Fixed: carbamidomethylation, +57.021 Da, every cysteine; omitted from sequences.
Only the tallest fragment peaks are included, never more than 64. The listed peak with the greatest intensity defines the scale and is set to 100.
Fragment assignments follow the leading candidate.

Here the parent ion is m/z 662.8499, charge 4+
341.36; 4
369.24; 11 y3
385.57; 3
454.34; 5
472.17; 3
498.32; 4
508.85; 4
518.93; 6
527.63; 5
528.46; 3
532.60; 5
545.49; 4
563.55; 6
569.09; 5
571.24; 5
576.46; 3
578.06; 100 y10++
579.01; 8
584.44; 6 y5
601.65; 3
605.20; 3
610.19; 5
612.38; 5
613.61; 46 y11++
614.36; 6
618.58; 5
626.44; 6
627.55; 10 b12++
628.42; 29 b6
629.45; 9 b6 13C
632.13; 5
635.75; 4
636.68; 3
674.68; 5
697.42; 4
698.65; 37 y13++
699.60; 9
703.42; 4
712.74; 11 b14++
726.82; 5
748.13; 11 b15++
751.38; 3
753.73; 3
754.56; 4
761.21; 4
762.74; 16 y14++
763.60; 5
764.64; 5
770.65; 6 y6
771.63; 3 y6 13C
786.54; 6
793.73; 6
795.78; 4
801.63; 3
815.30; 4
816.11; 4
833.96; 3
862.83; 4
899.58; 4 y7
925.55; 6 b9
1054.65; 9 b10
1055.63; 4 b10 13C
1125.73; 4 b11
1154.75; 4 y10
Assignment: [+27.9949]-VGSSLRPSLEAQAVAPSAEWSKPPR
ID confidence: moderate

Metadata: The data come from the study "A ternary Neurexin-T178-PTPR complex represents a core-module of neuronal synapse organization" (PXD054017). The study covers Mus musculus and Rattus norvegicus. Conditions of this sample: material: brain membrane fraction; treatment: affinity purification with anti-RTN4R; method: Orbitrap Elite, CID top10. Peptides were produced with trypsin as the protease. Fragment tolerance: 0.5 m/z.